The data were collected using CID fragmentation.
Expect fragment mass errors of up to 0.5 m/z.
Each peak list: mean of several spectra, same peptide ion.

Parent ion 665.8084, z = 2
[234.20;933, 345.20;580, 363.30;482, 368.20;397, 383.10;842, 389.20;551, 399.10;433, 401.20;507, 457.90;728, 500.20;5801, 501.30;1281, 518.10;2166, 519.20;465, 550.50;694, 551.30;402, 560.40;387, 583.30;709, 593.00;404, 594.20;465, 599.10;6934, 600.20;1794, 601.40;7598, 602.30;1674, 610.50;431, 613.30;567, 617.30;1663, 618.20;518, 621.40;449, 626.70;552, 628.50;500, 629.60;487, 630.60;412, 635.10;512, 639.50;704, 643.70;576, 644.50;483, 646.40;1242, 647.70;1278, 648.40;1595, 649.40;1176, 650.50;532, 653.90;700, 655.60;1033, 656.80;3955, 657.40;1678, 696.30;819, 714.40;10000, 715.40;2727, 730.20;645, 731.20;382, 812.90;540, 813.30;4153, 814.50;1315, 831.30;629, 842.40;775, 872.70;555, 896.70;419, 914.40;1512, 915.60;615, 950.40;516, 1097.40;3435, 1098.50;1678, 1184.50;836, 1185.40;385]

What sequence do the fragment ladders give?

The neutral mass calculated from the precursor m/z 665.8084 and charge 2+ is 1329.602 Da.

Start at 19.018 (water plus a proton) and follow the y series from the C-terminus:
y2 234.20: +215.18 = perhaps K/Q + S, or N + T (order unknown)
y3 363.30: +129.10 = E
y4 500.20: +136.90 = H
y5 601.40: +101.20 = T
y6 714.40: +113.00 = L/I
y7 813.30: +98.90 = V
y8 914.40: +101.10 = T
MH+ exceeds the last y ion by 416.21, corresponding to a gap (residues unknown)

In the b series, reading runs from the N-terminus and begins at a proton (1.007):
b? 518.10: +517.09 = a gap (residues unknown)
b? 617.30: +99.20 = V
b? 730.20: +112.90 = L/I
b? 831.30: +101.10 = T
b? 1097.40: +266.10 = perhaps C + Y, or E + H (order unknown)
b? 1184.50: +87.10 = S
From: last b ion; to: whole peptide (MH+ - H2O); difference: 128.10 = K/Q

Reading, N- to C-terminus: {416.21}TVLTHES(K/Q) (unresolved stretches are given as masses). Mass does not tell L from I, so L stands for either.

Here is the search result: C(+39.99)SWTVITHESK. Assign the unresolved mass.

416.21 Da is C(+39.99)SW, whose residues add up to 416.115.
Calculated mass 1329.602 Da; observed 1329.602 Da.

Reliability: 99%
Annotated peaks:
mz,ion
234.20,y2
363.30,y3
500.20,y4
601.40,y5
714.40,y6
813.30,y7
914.40,y8
457.90,y8²⁺
518.10,b4
617.30,b5
730.20,b6
831.30,b7
1097.40,b9
1184.50,b10
345.20,y3-H2O
583.30,y5-H2O
696.30,y6-H2O
399.10,b3-H2O
599.10,b5-H2O
950.40,b8-H2O
389.20,a3
656.80,precursor-H2O²⁺
501.30,y4 iso1
519.20,b4 iso1
600.20,b5-H2O iso1
602.30,y5 iso1
618.20,b5 iso1
715.40,y6 iso1
731.20,b6 iso1
915.60,y8 iso1
1098.50,b9 iso1
1185.40,b10 iso1